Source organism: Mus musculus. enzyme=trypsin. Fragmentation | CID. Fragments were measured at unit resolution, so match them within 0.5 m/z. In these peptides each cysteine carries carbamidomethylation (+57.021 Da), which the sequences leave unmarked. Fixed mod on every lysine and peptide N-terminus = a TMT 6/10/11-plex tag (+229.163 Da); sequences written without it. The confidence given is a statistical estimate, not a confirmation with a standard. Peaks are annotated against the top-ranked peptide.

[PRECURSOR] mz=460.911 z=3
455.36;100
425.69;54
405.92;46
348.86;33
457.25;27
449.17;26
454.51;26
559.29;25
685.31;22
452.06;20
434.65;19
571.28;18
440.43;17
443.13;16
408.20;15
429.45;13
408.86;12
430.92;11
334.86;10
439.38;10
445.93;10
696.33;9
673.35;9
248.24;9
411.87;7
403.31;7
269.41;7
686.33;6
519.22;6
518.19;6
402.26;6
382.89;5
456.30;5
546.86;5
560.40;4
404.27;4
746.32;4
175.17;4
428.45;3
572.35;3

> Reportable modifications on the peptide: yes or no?
Negative.

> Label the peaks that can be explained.
175.17,y1
348.86,b4²⁺
405.92,b5²⁺
411.87,y7²⁺
457.25,y4
546.86,b8²⁺
559.29,b3
560.40,b3 isotope
571.28,y5
572.35,y5 isotope
685.31,y6
686.33,y6 isotope
696.33,b4

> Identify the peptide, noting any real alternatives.
1. ESLHNNPANR (99%)

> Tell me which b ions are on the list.
b3, b4, b5 and b8.

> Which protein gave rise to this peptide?
Voltage-dependent calcium channel gamma-3 subunit (Cacng3, Q9JJV5), residues 301 to 310.